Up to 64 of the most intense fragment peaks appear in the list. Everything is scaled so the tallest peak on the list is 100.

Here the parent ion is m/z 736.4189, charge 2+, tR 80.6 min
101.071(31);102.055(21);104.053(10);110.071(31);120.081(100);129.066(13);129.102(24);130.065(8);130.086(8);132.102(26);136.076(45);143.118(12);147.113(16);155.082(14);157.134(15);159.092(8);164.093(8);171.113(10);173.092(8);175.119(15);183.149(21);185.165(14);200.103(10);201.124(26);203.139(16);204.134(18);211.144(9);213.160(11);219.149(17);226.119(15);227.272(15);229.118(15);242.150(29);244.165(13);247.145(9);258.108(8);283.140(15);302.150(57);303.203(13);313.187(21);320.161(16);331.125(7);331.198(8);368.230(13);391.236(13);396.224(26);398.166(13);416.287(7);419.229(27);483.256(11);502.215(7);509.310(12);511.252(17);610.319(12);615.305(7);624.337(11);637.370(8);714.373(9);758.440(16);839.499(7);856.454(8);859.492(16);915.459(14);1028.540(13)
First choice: ATFVVDPQGIIQAI
How sure: 90%
Also possible: nothing close
Modified residues: none; Chemical formula: C68H110N16O20; Calculated monoisotopic mass: 1470.8082 Da; Precursor error: +10.2 ppm; Share of listed intensity explained: 42%; Bonds covered: 9 of 13; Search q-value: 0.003; Residues whose order the peaks leave open: A1-T2, V5-D6, P7-G9
Assignments: 132.102 (y1); 203.139 (y2); 331.198 (y3); 839.499 (y8); 173.092 (b2); 320.161 (b3); 419.229 (b4); 915.459 (b9); 1028.540 (b10); 313.187 (y3-H2O); 155.082 (b2-H2O); 302.150 (b3-H2O); 391.236 (a4); 283.140 (int(PQG)); 396.224 (int(PQGI)); 398.166 (int(DPQG)); 509.310 (int(PQGII)); 637.370 (int(PQGIIQ)); 101.071 (imm(Q)); 120.081 (imm(F))

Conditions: The enzyme used for digestion was trypsin. Fragmentation = HCD.